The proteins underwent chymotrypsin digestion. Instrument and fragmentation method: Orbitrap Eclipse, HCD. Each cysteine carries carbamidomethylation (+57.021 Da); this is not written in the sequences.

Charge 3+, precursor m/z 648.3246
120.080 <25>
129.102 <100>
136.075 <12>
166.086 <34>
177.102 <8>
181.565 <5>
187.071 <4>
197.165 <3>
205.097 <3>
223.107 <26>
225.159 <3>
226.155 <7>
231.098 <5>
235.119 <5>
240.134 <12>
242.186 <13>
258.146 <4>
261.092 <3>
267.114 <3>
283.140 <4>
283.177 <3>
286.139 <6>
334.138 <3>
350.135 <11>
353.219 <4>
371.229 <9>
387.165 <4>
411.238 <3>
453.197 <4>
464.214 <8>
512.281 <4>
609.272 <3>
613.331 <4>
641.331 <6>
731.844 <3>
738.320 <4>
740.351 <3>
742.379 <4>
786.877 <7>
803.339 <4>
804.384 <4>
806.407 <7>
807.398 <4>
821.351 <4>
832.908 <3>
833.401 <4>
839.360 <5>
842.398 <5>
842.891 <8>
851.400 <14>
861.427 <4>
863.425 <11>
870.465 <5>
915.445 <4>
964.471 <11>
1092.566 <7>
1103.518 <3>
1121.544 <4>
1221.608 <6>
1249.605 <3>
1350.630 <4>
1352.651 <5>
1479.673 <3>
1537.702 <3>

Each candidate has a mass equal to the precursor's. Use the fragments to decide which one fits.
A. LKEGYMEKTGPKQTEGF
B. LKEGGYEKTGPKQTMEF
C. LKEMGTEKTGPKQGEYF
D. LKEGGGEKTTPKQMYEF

The answer is A.

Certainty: very strong, 99%
Fragment annotation:
120.080: imm(F)
136.075: imm(Y)
166.086: y(1)
187.071: EG internal
205.097: y(2)-H2O
223.107: y(2)
225.159: b(2)-NH3
226.155: PK internal
231.098: TE internal
240.134: KE-H2O internal
242.186: b(2)
258.146: KE internal
261.092: ME internal
283.177: GPK internal
334.138: y(3)-H2O
350.135: EGY internal
353.219: b(3)-H2O
371.229: b(3)
453.197: y(4)
786.877: y(14)++
806.407: y(7)
851.400: b(7)
863.425: y(8)
915.445: y(16)++
964.471: y(9)
1092.566: y(10)
1221.608: y(11)
1352.651: y(12)